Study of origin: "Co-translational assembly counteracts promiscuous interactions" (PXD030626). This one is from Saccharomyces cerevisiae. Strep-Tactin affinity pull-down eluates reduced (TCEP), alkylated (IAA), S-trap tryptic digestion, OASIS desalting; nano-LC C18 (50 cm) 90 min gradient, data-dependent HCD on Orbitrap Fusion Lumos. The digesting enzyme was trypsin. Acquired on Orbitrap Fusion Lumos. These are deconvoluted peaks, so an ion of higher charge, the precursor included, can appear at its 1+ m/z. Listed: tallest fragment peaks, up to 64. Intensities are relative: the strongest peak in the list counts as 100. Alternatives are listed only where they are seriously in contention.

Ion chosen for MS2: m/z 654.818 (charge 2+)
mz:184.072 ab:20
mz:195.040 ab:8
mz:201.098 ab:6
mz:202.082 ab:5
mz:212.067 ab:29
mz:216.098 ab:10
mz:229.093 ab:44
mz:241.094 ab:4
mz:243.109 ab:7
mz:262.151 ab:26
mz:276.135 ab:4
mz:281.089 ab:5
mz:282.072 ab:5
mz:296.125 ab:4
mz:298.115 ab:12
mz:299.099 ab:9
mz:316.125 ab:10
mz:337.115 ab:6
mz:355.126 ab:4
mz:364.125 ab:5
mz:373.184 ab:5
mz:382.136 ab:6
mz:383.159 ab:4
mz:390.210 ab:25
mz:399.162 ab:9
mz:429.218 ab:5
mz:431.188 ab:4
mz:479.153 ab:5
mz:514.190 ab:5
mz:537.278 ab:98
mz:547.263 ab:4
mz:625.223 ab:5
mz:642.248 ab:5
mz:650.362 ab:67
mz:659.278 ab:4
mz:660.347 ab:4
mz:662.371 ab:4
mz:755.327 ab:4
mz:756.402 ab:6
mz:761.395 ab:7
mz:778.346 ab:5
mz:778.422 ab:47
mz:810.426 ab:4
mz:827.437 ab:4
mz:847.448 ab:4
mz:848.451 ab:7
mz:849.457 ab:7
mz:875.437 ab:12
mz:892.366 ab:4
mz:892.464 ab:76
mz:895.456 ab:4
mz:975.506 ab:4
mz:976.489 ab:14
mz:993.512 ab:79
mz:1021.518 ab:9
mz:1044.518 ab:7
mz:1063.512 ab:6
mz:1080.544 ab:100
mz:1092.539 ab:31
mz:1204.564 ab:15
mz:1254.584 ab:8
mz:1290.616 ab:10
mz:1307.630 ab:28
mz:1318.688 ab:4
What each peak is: y2 +SR at 262.151; y3 +Q at 390.210; y4 +F at 537.278; y5 +I at 650.362; y6 +Q at 778.422; y7 +N at 892.464; y8 +T at 993.512; y9 +S at 1080.544; b2 +NN at 229.093; b3 +S at 316.125; b6 +TNQ at 659.278; y3-NH3 at 373.184; y6-NH3 at 761.395; y7-NH3 at 875.437; y8-H2O at 975.506; y8-NH3 at 976.489; y9-NH3 at 1063.512; b2-NH3 at 212.067; b3-H2O at 298.115; b3-NH3 at 299.099; b4-H2O at 399.162; b5-NH3 at 514.190; b6-NH3 at 642.248; b7-NH3 at 755.327; a2 at 201.098; NS-H2O internal at 184.072; NS internal at 202.082; TN internal at 216.098; NQ internal at 243.109; FQ internal at 276.135; STNQ internal at 431.188
Assignment: NNSTNQIFQSR
Conf.: 0.99
Alternative assignments: n/a
Elemental formula: C53H85N19O20
Calculated mass: 1307.6218 Da
Share of listed intensity explained: 76%
Bonds covered: 8 of 10
Protein match: Mediator of RNA polymerase II transcription subunit 16 (SIN4, P32259)
Location: 413-423
Organism: Saccharomyces cerevisiae